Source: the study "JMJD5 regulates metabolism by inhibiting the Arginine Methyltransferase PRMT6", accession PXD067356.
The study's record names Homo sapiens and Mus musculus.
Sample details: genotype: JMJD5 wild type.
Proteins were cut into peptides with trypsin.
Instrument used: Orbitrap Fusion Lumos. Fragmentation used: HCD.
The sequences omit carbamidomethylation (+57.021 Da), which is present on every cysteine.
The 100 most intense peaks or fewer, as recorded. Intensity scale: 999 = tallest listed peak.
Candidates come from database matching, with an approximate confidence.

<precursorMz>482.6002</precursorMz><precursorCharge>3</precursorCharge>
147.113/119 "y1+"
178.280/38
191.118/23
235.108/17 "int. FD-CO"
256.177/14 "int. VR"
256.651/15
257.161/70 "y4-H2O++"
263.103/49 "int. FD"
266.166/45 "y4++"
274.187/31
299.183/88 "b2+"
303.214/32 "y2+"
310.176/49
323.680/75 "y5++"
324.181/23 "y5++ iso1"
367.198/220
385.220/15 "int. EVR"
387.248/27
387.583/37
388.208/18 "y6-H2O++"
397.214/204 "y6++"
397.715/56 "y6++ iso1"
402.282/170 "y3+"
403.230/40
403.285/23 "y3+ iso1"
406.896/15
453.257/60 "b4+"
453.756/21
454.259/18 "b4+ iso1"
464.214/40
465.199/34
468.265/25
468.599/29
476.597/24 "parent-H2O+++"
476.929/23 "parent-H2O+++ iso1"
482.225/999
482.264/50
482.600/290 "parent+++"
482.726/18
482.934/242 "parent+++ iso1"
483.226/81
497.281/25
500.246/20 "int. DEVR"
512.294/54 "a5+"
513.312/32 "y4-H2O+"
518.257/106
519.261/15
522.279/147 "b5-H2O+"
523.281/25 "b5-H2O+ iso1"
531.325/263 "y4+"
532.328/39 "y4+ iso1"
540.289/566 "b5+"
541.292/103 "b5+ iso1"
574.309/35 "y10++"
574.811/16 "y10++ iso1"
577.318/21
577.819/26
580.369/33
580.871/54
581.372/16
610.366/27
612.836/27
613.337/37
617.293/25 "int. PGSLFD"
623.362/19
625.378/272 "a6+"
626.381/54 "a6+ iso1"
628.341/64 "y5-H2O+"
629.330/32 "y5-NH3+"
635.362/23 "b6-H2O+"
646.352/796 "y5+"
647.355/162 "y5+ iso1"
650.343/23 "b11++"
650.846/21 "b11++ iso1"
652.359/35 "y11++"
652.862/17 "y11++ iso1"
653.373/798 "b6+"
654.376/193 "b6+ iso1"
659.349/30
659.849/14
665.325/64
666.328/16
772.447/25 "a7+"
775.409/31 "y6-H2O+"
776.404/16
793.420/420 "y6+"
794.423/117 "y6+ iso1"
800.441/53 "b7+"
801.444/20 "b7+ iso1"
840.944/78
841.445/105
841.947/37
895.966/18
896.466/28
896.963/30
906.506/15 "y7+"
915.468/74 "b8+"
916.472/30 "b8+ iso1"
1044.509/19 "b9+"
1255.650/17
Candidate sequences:
  [+43.0058]-VRPGSLFDEVRK | 90%
Elemental formula: C63H104N20O19; Theoretical neutral mass: 1444.7787 Da; Mass error: +0.1 ppm; Cleavages seen: 10 of 11; Precursor neutral mass: 1444.779 Da